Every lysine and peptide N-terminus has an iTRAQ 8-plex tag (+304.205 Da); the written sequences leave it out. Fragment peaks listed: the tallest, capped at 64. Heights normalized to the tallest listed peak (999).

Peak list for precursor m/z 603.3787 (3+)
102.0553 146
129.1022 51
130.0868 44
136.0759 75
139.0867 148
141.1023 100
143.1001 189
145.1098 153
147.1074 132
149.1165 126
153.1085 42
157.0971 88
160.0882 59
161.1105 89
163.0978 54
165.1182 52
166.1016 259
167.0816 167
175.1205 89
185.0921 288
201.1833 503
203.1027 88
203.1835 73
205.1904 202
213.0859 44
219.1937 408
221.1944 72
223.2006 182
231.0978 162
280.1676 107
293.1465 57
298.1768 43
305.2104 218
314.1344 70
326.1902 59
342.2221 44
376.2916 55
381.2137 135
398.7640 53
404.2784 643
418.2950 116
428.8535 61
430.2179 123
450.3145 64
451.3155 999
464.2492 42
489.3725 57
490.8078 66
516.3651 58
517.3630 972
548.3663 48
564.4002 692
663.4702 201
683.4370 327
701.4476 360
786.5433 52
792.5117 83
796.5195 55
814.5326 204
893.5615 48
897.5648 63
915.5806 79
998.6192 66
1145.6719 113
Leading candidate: VLPSITTEVLK
Estimated confidence: 0.90
Modified residues: only the fixed ones | Formula: C69[13C]14H146N18[15N]2O23
Matched peaks:
imm. E: 102.06
int PS-CO: 157.10
int PS-H2O: 167.08
int PS: 185.09
int TT: 203.10
int TE-H2O: 213.09
int TE: 231.10
int LPS-H2O: 280.17
int LPS: 298.18
whole tag: 305.21
b1: 404.28
y1: 451.32
a2: 489.37
b2: 517.36
y2: 564.40
y3: 663.47
b4-H2O: 683.44
b4: 701.45
y4: 792.51
b5-H2O: 796.52
b5: 814.53
y5: 893.56
b6-H2O: 897.56
b6: 915.58
b7-H2O: 998.62
b8: 1145.67

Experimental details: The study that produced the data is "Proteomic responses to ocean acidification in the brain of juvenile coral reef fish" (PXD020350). The biological material was derived from Acanthochromis polyacanthus. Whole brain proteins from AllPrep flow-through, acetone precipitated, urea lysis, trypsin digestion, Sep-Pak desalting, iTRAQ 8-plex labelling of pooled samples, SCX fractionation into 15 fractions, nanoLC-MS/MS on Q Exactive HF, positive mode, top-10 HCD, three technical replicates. Experimental condition: material: whole brain; time: juvenile, 5 weeks old; extract: protein, tryptic peptides, SCX fractionated; mixed channels: control and elevated CO2 (short-term, long-term, inter-generational) for sensitive and tolerant parental phenotypes. The proteins were cleaved with trypsin. The instrument was Q Exactive HF.